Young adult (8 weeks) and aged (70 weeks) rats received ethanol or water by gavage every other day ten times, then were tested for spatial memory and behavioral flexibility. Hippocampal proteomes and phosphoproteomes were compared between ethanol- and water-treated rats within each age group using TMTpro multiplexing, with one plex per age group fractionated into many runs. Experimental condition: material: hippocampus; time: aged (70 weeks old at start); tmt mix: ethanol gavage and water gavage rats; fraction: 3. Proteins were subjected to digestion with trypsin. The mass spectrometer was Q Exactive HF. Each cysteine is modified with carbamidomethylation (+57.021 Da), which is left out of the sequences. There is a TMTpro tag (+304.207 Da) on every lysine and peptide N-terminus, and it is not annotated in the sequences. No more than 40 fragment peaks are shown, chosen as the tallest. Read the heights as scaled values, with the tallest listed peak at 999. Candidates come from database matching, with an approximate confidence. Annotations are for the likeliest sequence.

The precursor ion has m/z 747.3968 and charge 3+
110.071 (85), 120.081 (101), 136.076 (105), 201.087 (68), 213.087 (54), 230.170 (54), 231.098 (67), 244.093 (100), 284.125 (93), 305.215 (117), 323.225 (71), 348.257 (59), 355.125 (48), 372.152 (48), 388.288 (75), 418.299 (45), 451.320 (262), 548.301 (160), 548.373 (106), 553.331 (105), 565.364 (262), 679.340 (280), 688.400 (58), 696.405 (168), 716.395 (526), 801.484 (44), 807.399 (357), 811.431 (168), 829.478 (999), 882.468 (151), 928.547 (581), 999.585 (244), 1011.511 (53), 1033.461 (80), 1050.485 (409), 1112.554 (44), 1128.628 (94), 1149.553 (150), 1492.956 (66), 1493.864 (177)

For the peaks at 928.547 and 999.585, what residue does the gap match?
gap=71.038; residue=alanine (A); residue mass=71.037

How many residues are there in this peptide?
The peptide is 14 residues long.

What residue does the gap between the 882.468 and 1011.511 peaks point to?
Subtraction gives 129.043, which matches the residue mass of glutamate (E) (129.043).

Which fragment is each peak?
  451.320 y1+
  565.364 y2+
  696.405 y3+
  811.431 y4+
  882.468 y5+
  1011.511 y6+
  1112.554 y7+
  553.331 b2+
  716.395 b3+
  829.478 b4+
  928.547 b5+
  999.585 b6+
  1128.628 b7+
  688.400 a3+
  801.484 a4+
  201.087 internal-AE
  213.087 internal-ET-H2O
  231.098 internal-ET
  120.081 imm. F
  136.076 imm. Y
  305.215 intact tag

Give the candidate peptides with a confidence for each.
{"TFYLVAETEADMNK": 0.99}

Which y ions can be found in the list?
y1, y2, y3, y4, y5, y6 and y7.

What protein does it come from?
GRB2-associated-binding protein 2 (Gab2, Q9EQH1), residues 96 to 109.